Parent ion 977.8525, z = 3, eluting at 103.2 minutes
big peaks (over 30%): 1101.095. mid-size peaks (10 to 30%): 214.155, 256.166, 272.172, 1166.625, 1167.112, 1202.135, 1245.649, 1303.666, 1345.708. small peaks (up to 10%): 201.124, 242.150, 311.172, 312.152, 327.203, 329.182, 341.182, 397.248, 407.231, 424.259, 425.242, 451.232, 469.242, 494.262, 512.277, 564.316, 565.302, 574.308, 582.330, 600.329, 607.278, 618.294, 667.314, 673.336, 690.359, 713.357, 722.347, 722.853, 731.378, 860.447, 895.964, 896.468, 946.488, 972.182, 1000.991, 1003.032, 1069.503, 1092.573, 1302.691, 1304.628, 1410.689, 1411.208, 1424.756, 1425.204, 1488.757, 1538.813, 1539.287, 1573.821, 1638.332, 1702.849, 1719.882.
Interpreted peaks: 574.31 y4, 1719.88 y14, 860.45 y14++, 895.96 y15++ +A, 946.49 y16++ +T, 1003.03 y17++ +L, 1101.10 y19++ +PV, 1166.63 y20++ +M, 1202.14 y21++ +A, 1245.65 y22++ +S, 1345.71 y24++ +SL, 242.15 b2 +QL, 329.18 b3 +S, 600.33 b6 +LSA, 731.38 b7 +M, 1702.85 y14-NH3, 1092.57 y19-NH3++, 311.17 b3-H2O, 312.15 b3-NH3, 424.26 b4-H2O, 425.24 b4-NH3, 512.28 b5-NH3, 582.33 b6-H2O, 214.16 a2, 972.18 precursor-NH3+++, 201.12 internal LS, 896.47 y15++ 13C
Candidate: QLSLSAMPVLTAPQLISLYICDENRR
Estimated probability: 0.90
Could also be: none close
Modified residues: none; Mass error: -0.0 ppm; Intensity explained: 64%; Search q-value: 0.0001; Source protein: Nuclear pore complex protein Nup133 (Nup133, Q8R0G9); Residues: 1016-1041; Protein's organism: Mus musculus; Residues whose order the peaks leave open: Q1-L2, P8-V9, P13-D22, E23-R26

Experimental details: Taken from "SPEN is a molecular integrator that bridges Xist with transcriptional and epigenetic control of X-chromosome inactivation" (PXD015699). In terms of species, the sample is from Mus musculus. Conditions of this sample: material: nuclear extract; extract: GFP-trap immunoprecipitate. Proteolytic enzyme: trypsin. Fragmentation was carried out by HCD, with Q Exactive HF-X as the instrument.